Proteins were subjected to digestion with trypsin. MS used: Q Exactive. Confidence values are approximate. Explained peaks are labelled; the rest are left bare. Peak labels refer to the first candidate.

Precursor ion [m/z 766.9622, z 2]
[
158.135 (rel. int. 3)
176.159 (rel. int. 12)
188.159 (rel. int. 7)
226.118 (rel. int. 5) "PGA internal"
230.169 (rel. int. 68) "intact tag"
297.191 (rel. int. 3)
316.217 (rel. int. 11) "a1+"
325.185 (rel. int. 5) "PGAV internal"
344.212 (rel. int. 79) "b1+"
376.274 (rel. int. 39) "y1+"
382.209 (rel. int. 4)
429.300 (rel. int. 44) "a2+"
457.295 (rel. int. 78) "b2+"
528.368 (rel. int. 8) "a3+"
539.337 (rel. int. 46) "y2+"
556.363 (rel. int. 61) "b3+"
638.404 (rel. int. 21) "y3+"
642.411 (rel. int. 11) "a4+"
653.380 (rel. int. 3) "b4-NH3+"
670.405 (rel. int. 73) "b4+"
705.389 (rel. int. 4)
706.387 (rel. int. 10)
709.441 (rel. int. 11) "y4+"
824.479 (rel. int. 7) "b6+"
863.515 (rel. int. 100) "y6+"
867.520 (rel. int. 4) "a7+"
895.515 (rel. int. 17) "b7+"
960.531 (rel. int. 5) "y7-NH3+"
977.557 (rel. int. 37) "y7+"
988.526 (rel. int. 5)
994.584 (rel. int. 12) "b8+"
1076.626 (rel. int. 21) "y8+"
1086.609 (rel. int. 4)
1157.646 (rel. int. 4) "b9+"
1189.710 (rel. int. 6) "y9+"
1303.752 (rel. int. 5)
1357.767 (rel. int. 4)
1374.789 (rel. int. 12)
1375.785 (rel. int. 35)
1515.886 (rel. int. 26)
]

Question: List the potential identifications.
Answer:
1. (+229.16)-NIVNPGAVYK(+229.16), firm, 99%

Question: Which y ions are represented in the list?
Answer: y1, y2, y3, y4, y6, y7, y8 and y9.